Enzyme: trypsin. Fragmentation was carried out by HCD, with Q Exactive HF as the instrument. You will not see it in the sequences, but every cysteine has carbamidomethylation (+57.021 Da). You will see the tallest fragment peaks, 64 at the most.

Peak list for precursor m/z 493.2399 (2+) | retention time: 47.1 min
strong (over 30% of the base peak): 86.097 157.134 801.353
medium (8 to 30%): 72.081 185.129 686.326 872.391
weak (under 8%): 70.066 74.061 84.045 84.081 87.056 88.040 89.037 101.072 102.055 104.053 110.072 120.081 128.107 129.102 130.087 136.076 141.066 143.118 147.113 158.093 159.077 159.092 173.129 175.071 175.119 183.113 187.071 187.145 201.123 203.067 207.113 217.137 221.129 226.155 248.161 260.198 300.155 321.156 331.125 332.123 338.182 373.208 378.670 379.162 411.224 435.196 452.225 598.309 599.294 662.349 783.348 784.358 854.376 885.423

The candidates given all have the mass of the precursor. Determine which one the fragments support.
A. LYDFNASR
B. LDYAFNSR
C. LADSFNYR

It's C: LADSFNYR.

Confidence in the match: 99%
Annotated peaks: 86.097 [imm. L/I]; 157.134 [a2]; 801.353 [y6]; 686.326 [y5]; 185.129 [b2]; 872.391 [y7]; 175.119 [y1]; 599.294 [y4]; 136.076 [imm. Y]; 120.081 [imm. F]; 452.225 [y3]; 300.155 [b3]; 338.182 [y2]; 321.156 [y2-NH3]; 783.348 [y6-H2O]; 435.196 [y3-NH3]; 187.071 [int. AD]; 203.067 [int. DS]; 854.376 [y7-H2O]; 158.093 [y1-NH3]; 159.077 [int. AD-CO]; 175.071 [int. DS-CO]; 88.040 [imm. D]; 87.056 [imm. N]